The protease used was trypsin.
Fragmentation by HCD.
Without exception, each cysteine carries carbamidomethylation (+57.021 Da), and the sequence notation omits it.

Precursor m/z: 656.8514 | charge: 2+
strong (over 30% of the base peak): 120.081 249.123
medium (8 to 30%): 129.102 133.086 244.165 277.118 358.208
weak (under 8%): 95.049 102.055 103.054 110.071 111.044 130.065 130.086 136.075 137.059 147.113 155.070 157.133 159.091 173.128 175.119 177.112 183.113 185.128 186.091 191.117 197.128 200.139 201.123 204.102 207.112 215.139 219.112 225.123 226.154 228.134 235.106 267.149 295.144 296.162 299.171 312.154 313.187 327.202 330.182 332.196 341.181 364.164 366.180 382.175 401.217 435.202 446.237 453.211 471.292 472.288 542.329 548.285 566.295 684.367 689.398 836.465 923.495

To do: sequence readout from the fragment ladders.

The precursor at m/z 656.8514, charge 2+, has a neutral mass of 1311.688 Da.

We read the y series from the C-terminus, starting from water plus a proton (19.018):
y1 147.113: +128.095 = K
y2 244.165: +97.052 = P
y3 358.208: +114.043 = N
y4 471.292: +113.084 = L/I
y5 542.329: +71.037 = A
y6 689.398: +147.069 = F
y7 836.465: +147.067 = F
y8 923.495: +87.030 = S
From the final y ion to the whole peptide (MH+): 389.20 = an unread stretch

These steps get as far as [gap 389.20]SFFALNPK, leaving the gaps open. Each L may be isoleucine.

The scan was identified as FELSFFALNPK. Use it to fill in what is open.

The gap of 389.20 is FEL, calculated 389.195.
Peptide mass: 1311.686 Da (calculated).

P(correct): 99%
What each peak is: {"y1": 147.11, "y2": 244.17, "y3": 358.21, "y4": 471.29, "y5": 542.33, "y6": 689.40, "y7": 836.47, "y8": 923.50, "b2": 277.12, "y1-H2O": 129.10, "y1-NH3": 130.09, "y2-H2O": 226.15, "y3-NH3": 341.18, "a2": 249.12, "int AL-CO": 157.13, "int LS-CO": 173.13, "int LS-H2O": 183.11, "int AL": 185.13, "int FA-CO": 191.12, "int LN-CO": 200.14, "int LS": 201.12, "int SF-CO": 207.11, "int FA": 219.11, "int LN": 228.13, "int SF": 235.11, "int FF-CO": 267.15, "int FF": 295.14, "int ALN": 299.17, "int FAL": 332.20, "int SFF-H2O": 364.16, "int FFA": 366.18, "int SFF": 382.18, "int FALN": 446.24, "int SFFA": 453.21, "Imm-E": 102.06, "Imm-F": 120.08}